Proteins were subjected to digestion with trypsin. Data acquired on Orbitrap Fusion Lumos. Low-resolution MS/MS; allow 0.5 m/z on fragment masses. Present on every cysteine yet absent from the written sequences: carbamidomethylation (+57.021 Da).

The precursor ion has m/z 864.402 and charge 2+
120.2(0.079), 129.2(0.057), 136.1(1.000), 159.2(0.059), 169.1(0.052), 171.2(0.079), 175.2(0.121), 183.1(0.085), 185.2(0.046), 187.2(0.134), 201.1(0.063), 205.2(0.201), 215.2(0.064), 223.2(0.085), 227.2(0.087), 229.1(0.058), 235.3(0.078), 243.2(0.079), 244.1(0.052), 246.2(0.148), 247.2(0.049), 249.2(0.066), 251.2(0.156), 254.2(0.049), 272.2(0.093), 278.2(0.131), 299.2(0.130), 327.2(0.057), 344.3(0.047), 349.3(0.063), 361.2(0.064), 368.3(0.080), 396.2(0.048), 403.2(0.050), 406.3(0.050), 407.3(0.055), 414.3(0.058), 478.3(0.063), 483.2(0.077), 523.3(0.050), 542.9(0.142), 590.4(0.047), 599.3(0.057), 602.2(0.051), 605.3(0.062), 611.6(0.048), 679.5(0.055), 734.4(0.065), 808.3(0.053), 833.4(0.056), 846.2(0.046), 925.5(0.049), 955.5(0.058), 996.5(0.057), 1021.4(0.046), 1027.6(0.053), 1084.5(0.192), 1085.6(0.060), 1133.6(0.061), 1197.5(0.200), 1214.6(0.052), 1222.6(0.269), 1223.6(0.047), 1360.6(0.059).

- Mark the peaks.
  175.2 is y1, 403.2 is y3, 605.3 is y5, 734.4 is y6, 833.4 is y7, 996.5 is y8, 1222.6 is y10, 278.2 is b3, 272.2 is y2-18, 349.3 is a4, 478.3 is a5, 136.1 is immonium Y, 1223.6 is y10 M+1

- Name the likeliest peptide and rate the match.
  1) GGYVEPEYVEAMLDR 0.95

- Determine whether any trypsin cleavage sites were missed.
  No missed sites.

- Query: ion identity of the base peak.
  The signal at m/z 136.1 is annotated immonium Y: the immonium ion of tyrosine.

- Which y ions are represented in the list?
  y1, y3, y5, y6, y7, y8 and y10.

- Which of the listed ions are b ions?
  b3.